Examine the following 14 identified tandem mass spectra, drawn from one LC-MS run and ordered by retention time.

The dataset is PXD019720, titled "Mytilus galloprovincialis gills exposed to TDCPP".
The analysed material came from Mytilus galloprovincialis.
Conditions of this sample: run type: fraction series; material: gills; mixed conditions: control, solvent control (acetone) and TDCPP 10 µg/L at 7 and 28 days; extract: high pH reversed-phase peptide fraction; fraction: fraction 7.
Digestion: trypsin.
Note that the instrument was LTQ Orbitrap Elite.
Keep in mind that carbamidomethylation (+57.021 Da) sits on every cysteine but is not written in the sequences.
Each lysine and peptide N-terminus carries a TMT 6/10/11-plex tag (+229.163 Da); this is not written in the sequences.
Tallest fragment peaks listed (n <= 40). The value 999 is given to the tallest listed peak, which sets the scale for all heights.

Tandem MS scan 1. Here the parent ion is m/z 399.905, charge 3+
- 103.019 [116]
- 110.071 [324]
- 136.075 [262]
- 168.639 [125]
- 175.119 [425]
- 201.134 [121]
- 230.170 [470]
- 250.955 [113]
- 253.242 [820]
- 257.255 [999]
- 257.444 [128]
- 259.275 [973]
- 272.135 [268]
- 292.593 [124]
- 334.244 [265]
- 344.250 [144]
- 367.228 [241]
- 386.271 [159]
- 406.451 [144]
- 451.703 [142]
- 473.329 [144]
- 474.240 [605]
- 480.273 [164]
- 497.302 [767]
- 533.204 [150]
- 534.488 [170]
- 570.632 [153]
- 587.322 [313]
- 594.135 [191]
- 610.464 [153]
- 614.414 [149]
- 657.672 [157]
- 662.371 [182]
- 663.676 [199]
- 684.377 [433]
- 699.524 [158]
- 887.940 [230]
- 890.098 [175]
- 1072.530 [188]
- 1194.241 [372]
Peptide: RQPLANNR (prob. 0.99)
PTMs: only the fixed ones | Calculated monoisotopic mass: 1196.6941 Da | Cleavages seen: 5 of 7
Fragment matches: y1 at 175.12 | intact tag at 230.17 | y2-NH3 at 272.14 | b1 at 386.27 | y4 at 474.24 | b2-NH3 at 497.30 | y5 at 587.32 | y6 at 684.38

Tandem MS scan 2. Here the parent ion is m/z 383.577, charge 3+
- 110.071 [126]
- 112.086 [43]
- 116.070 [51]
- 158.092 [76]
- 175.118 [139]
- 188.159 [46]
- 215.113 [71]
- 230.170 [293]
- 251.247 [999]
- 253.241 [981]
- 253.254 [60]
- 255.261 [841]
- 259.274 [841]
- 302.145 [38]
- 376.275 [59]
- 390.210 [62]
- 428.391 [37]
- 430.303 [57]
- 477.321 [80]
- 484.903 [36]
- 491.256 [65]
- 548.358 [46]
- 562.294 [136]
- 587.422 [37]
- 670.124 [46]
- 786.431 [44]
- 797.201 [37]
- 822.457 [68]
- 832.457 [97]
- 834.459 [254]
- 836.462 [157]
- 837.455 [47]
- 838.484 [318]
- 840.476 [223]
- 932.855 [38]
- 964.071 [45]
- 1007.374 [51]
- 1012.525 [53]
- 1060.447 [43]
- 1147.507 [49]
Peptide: KATASGR (prob. 0.90)
PTMs: only the fixed ones | Calculated monoisotopic mass: 1147.7079 Da | Cleavages seen: 4 of 6
Fragment matches: imm R-NH3 at 112.09 | y1-NH3 at 158.09 | y1 at 175.12 | y2-NH3 at 215.11 | intact tag at 230.17 | y3-NH3 at 302.15 | y4 at 390.21 | y5 at 491.26 | y6 at 562.29 | b1 at 587.42

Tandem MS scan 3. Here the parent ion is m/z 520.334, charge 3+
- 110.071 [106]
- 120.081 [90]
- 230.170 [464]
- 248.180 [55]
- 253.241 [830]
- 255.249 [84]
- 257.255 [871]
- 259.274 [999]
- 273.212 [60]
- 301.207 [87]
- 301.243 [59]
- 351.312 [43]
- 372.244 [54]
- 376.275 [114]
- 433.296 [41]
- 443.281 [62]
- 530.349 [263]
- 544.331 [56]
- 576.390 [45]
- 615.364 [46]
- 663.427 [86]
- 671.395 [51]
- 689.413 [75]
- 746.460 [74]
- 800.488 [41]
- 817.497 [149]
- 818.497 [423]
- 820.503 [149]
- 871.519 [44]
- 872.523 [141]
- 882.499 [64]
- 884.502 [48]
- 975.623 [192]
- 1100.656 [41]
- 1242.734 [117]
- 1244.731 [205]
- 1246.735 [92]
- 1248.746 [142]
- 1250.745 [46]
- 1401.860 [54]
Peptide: AAATAGKPGK (prob. 0.90)
PTMs: only the fixed ones | Calculated monoisotopic mass: 1557.9811 Da | Cleavages seen: 8 of 9
Fragment matches: intact tag at 230.17 | a1 at 273.21 | b1 at 301.21 | b2 at 372.24 | y1 at 376.28 | y2 at 433.30 | b3 at 443.28 | y3 at 530.35 | b4 at 544.33 | b5 at 615.36

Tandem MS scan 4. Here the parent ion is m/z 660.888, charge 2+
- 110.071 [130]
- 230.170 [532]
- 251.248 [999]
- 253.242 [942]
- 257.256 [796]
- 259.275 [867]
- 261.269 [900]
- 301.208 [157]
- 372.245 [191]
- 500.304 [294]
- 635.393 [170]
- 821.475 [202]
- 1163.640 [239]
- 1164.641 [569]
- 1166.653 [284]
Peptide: AAQWTSAK (prob. 0.90)
PTMs: only the fixed ones | Calculated monoisotopic mass: 1319.7603 Da | Cleavages seen: 4 of 7
Fragment matches: intact tag at 230.17 | b1 at 301.21 | b2 at 372.25 | b3 at 500.30 | y4 at 635.39 | y5 at 821.48

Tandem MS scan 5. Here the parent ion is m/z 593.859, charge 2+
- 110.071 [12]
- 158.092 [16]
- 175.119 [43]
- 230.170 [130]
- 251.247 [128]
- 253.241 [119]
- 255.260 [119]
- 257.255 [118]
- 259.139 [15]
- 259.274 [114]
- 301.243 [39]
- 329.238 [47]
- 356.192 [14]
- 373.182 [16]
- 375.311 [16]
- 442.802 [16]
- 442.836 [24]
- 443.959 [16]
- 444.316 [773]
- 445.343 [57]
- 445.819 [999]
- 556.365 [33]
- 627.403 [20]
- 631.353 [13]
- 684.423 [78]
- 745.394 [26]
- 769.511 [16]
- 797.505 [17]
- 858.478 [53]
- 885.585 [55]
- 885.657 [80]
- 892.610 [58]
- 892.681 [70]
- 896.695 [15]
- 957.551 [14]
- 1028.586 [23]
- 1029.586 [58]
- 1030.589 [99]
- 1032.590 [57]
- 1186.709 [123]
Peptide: VLNAGINTR (prob. 0.90)
PTMs: only the fixed ones | Calculated monoisotopic mass: 1185.7033 Da | Cleavages seen: 7 of 8
Fragment matches: y1-NH3 at 158.09 | y1 at 175.12 | intact tag at 230.17 | y2-NH3 at 259.14 | a1 at 301.24 | b1 at 329.24 | y3-NH3 at 373.18 | b3 at 556.37 | b4 at 627.40 | y6 at 631.35 | b5 at 684.42 | y7 at 745.39 | a6 at 769.51 | b6 at 797.51 | y8 at 858.48 | prec at 1186.71

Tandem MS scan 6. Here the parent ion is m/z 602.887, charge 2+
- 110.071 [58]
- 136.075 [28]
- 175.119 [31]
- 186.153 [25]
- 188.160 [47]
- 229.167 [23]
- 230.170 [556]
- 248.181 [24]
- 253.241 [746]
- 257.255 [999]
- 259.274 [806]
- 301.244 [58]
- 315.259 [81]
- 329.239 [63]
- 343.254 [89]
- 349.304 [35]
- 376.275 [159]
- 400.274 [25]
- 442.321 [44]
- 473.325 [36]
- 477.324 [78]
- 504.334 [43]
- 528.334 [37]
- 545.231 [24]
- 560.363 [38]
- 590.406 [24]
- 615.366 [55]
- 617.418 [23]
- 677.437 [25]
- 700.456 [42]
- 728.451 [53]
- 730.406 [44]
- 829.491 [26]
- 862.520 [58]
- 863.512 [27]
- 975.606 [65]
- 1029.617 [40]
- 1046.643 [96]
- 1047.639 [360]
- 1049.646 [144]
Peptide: LGQSITK (prob. 0.90)
PTMs: only the fixed ones | Calculated monoisotopic mass: 1203.7593 Da | Cleavages seen: 6 of 6
Fragment matches: intact tag at 230.17 | a1 at 315.26 | b1 at 343.25 | y1 at 376.28 | b2 at 400.27 | y2 at 477.32 | b3 at 528.33 | y3 at 590.41 | b4 at 615.37 | y4 at 677.44 | a5 at 700.46 | b5 at 728.45 | b6 at 829.49 | y6 at 862.52

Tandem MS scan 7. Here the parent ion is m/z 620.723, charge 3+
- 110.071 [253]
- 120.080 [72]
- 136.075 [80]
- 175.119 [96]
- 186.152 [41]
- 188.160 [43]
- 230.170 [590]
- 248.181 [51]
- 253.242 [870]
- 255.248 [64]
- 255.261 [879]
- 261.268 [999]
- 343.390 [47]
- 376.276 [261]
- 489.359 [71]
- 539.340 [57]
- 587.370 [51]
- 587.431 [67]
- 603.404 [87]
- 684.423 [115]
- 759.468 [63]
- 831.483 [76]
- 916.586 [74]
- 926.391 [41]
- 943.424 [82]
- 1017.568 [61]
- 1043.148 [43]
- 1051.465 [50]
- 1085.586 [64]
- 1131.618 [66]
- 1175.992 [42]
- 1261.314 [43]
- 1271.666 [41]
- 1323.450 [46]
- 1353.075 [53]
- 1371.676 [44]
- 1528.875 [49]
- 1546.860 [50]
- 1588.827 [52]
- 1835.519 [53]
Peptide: KLESINNNIK (prob. 0.90)
PTMs: only the fixed ones | Calculated monoisotopic mass: 1859.1449 Da | Cleavages seen: 6 of 9
Fragment matches: intact tag at 230.17 | y1 at 376.28 | y2 at 489.36 | b1 at 587.43 | y3 at 603.40 | y5 at 831.48 | b4 at 916.59

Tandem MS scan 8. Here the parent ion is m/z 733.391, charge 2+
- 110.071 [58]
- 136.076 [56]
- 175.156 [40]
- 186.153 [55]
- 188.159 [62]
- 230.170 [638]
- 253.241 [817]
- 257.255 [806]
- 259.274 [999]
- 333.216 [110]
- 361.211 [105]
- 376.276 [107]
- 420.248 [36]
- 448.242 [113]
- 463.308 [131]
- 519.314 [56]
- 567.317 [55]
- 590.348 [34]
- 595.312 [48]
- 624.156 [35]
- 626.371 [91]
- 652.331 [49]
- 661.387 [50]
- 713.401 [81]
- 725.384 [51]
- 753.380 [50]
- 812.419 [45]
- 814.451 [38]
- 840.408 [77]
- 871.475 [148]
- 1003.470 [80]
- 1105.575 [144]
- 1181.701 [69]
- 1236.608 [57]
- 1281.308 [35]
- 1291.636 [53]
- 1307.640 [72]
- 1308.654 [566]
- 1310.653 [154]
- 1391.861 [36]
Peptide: MSFGTSYSK (prob. 0.99)
PTMs: only the fixed ones | Calculated monoisotopic mass: 1464.7688 Da | Cleavages seen: 8 of 8
Fragment matches: imm Y at 136.08 | intact tag at 230.17 | a1 at 333.22 | b1 at 361.21 | y1 at 376.28 | a2 at 420.25 | b2 at 448.24 | y2 at 463.31 | a3 at 567.32 | b3 at 595.31 | y3 at 626.37 | b4 at 652.33 | y4 at 713.40 | a5 at 725.38 | b5 at 753.38 | a6 at 812.42 | y5 at 814.45 | b6 at 840.41 | y6 at 871.48 | b7 at 1003.47 | y8 at 1105.58

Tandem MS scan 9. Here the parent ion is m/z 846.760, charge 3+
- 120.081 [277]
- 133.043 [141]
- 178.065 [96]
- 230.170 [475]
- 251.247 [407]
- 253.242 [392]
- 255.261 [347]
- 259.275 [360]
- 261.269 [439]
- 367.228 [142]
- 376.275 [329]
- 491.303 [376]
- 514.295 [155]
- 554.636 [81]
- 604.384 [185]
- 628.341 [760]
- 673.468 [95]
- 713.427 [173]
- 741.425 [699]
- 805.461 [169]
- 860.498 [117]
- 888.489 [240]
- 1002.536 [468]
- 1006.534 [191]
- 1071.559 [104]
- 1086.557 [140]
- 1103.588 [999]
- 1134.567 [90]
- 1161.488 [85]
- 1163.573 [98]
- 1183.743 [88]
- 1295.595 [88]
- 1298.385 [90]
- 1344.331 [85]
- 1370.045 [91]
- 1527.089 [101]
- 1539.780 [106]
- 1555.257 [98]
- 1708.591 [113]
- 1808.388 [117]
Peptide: HFNIFNCCLPSNNSIDK (prob. 0.99)
PTMs: only the fixed ones | Calculated monoisotopic mass: 2537.2561 Da | Cleavages seen: 12 of 16
Fragment matches: imm F at 120.08 | imm C(cam) at 133.04 | intact tag at 230.17 | b1 at 367.23 | y1 at 376.28 | y2 at 491.30 | b2 at 514.30 | y3 at 604.38 | b3 at 628.34 | a4 at 713.43 | b4 at 741.43 | y5 at 805.46 | a5 at 860.50 | b5 at 888.49 | b6 at 1002.54 | y7 at 1006.53 | y8-NH3 at 1086.56 | y8 at 1103.59

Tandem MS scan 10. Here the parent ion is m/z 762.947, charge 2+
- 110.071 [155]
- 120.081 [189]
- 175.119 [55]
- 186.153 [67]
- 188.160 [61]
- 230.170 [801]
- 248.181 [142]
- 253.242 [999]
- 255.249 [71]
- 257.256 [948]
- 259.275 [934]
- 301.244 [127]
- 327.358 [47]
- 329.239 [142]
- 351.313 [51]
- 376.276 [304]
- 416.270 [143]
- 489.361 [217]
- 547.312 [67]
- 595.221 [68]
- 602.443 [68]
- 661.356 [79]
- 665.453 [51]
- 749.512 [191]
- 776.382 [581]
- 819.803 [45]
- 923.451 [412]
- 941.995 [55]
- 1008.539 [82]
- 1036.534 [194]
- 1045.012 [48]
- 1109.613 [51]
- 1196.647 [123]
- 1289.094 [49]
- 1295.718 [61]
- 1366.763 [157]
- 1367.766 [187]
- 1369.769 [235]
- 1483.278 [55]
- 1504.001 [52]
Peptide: VSMNDFIIK (prob. 0.99)
PTMs: only the fixed ones | Calculated monoisotopic mass: 1523.8787 Da | Cleavages seen: 8 of 8
Fragment matches: imm F at 120.08 | intact tag at 230.17 | a1 at 301.24 | b1 at 329.24 | y1 at 376.28 | b2 at 416.27 | y2 at 489.36 | b3 at 547.31 | y3 at 602.44 | b4 at 661.36 | y4 at 749.51 | b5 at 776.38 | b6 at 923.45 | a7 at 1008.54 | b7 at 1036.53 | y7 at 1109.61 | y8 at 1196.65

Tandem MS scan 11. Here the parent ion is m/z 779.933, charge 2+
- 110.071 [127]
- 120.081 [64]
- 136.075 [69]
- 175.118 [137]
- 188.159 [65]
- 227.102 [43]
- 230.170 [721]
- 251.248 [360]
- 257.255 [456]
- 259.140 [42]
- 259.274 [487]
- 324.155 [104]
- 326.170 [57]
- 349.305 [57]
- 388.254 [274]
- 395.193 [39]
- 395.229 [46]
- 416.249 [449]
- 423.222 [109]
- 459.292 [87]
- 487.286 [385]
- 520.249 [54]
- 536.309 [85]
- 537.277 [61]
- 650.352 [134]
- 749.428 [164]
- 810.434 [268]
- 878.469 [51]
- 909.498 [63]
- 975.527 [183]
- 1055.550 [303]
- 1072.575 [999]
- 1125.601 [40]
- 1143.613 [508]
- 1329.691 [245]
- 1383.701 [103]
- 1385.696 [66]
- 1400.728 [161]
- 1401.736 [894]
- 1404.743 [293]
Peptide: WAPPEVLNFTR (prob. 0.99)
PTMs: only the fixed ones | Calculated monoisotopic mass: 1557.8507 Da | Cleavages seen: 8 of 10
Fragment matches: imm F at 120.08 | y1 at 175.12 | internal-PE at 227.10 | intact tag at 230.17 | y2-NH3 at 259.14 | internal-PPE at 324.16 | internal-PEV at 326.17 | a1 at 388.25 | internal-APPE at 395.19 | b1 at 416.25 | internal-PPEV at 423.22 | a2 at 459.29 | b2 at 487.29 | y4-NH3 at 520.25 | internal-PPEVL at 536.31 | y4 at 537.28 | internal-PPEVLN at 650.35 | y6 at 749.43 | b5 at 810.43 | y7 at 878.47 | b6 at 909.50 | y8 at 975.53 | y9-NH3 at 1055.55 | y9 at 1072.58 | y10-H2O at 1125.60 | y10 at 1143.61

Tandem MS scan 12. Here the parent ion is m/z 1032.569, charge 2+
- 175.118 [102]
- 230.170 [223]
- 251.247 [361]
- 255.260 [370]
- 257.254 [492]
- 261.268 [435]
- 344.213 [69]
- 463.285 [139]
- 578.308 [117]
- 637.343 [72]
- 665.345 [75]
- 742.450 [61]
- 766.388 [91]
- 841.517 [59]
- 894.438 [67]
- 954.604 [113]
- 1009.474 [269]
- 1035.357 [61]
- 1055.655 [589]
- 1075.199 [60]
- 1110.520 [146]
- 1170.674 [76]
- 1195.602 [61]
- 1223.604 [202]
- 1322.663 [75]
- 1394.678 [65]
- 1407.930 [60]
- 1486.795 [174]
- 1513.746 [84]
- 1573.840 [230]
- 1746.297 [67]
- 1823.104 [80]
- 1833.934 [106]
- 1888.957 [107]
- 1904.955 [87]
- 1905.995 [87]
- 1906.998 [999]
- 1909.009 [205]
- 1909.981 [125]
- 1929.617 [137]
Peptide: GGFSSTQDTIVALQALAR (prob. 0.99)
PTMs: only the fixed ones | Calculated monoisotopic mass: 2063.1214 Da | Cleavages seen: 11 of 17
Fragment matches: y1 at 175.12 | intact tag at 230.17 | b2 at 344.21 | a3 at 463.29 | b4 at 578.31 | a5 at 637.34 | b5 at 665.35 | y7 at 742.45 | b6 at 766.39 | y8 at 841.52 | b7 at 894.44 | y9 at 954.60 | b8 at 1009.47 | y10 at 1055.66 | b9 at 1110.52 | y11 at 1170.67 | a10 at 1195.60 | b10 at 1223.60 | b11 at 1322.66 | y14 at 1486.80 | y15 at 1573.84

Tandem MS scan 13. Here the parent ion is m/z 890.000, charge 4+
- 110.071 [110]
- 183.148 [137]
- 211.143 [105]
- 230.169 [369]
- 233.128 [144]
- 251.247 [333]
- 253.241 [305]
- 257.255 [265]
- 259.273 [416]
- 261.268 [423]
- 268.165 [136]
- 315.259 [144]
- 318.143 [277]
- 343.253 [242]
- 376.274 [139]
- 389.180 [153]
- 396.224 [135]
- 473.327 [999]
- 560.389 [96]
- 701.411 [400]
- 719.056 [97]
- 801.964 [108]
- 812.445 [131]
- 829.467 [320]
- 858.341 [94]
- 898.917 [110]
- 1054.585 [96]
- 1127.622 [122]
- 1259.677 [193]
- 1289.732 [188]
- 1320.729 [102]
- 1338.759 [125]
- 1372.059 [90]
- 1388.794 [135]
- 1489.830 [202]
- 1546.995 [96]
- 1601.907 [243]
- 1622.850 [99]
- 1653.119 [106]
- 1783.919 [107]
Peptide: IPNKDFDVTLPYGAVMPLGQLQNNPK (prob. 0.90)
PTMs: only the fixed ones | Calculated monoisotopic mass: 3555.9732 Da | Cleavages seen: 6 of 25
Fragment matches: intact tag at 230.17 | internal-PLG at 268.17 | a1 at 315.26 | internal-PYG at 318.14 | b1 at 343.25 | y1 at 376.27 | internal-PYGA at 389.18 | internal-PLGQ at 396.22 | y2 at 473.33 | y4 at 701.41 | y5-NH3 at 812.45 | y5 at 829.47 | y8 at 1127.62 | y10-NH3 at 1320.73

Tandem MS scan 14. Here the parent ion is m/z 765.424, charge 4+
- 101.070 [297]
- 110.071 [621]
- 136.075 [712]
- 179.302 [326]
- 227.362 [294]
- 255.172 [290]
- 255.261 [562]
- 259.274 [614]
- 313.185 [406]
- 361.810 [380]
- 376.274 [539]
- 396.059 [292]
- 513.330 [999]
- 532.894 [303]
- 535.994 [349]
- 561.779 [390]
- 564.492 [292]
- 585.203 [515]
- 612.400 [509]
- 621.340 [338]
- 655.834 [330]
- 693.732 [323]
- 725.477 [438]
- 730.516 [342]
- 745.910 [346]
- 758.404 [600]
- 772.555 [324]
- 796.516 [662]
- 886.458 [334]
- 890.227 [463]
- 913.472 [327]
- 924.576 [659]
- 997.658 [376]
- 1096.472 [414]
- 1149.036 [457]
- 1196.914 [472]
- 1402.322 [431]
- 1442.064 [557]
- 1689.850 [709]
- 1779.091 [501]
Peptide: YLDHQAEFELQALYALQALVHK (prob. 0.90)
PTMs: only the fixed ones | Calculated monoisotopic mass: 3057.6693 Da | Cleavages seen: 9 of 21
Fragment matches: imm Q at 101.07 | imm H at 110.07 | imm Y at 136.08 | internal-LQA at 313.19 | y1 at 376.27 | y2 at 513.33 | y3 at 612.40 | b3 at 621.34 | y4 at 725.48 | b4 at 758.40 | y5 at 796.52 | b5 at 886.46 | y6 at 924.58